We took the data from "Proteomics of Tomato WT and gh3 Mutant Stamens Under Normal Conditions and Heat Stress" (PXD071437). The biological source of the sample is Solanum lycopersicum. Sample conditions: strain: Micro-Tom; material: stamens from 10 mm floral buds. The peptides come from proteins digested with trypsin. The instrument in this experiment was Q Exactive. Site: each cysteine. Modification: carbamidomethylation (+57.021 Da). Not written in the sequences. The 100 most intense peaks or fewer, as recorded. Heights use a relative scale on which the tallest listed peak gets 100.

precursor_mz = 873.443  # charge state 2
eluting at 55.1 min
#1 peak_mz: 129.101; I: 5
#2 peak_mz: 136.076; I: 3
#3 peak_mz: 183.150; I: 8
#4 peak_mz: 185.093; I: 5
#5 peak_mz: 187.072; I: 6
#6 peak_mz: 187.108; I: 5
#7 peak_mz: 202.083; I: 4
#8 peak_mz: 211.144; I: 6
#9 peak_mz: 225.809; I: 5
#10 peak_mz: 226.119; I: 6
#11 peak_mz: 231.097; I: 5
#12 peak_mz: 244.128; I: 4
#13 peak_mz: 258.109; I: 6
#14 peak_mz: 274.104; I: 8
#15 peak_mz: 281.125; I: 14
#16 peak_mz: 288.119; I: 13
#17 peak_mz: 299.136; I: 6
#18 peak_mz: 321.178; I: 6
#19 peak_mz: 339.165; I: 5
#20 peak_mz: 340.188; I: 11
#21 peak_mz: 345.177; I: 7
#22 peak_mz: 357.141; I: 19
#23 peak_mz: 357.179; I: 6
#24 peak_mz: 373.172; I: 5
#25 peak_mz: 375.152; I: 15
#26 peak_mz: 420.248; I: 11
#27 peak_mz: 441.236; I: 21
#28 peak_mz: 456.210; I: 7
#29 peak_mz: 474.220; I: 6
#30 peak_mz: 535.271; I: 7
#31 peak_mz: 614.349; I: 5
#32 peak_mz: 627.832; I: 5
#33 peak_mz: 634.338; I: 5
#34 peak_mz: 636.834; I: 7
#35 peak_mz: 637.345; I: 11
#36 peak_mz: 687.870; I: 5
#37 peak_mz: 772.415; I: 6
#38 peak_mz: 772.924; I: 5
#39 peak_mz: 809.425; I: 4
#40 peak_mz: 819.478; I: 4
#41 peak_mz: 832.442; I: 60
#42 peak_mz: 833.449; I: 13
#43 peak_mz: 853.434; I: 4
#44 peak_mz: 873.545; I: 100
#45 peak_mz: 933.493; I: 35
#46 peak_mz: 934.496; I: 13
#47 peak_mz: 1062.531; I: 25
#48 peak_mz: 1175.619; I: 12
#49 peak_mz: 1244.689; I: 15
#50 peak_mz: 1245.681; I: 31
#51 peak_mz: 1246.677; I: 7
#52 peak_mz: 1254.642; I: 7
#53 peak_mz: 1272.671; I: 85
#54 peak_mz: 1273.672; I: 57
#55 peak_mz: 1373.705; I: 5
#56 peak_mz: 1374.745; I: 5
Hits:
1. VSGETPLETPTVDVSSK (0.99)
Chemical formula: C74H124N18O30; Calculated monoisotopic mass: 1744.8731 Da; Share of listed intensity explained: 64%; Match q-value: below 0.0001; Source protein: UDP-glucuronate decarboxylase (LOC101247451, A0A3Q7E9J6); Stretches of unproven order: V1-S2, P10-T11, S15-K17
Peak identities:
m/z 129.101: y1-18
m/z 183.150: int(PL-28)
m/z 187.072: int(GE)
m/z 187.108: b2
m/z 211.144: int(PL)
m/z 226.119: b3-18
m/z 231.097: int(ET)
m/z 244.128: b3
m/z 274.104: int(SGE)
m/z 288.119: int(GET)
m/z 321.178: y3
m/z 340.188: int(PLE)
m/z 345.177: a4
m/z 373.172: b4
m/z 375.152: int(SGET)
m/z 420.248: y4
m/z 441.236: int(ETPL)
m/z 456.210: b5-18
m/z 474.220: b5
m/z 535.271: y5
m/z 627.832: y12-18^2
m/z 634.338: y6
m/z 636.834: y12^2
m/z 832.442: y8
m/z 833.449: y8 M+1
m/z 933.493: y9
m/z 934.496: y9 M+1
m/z 1062.531: y10
m/z 1175.619: y11
m/z 1254.642: y12-18
m/z 1272.671: y12
m/z 1273.672: y12 M+1
m/z 1373.705: y13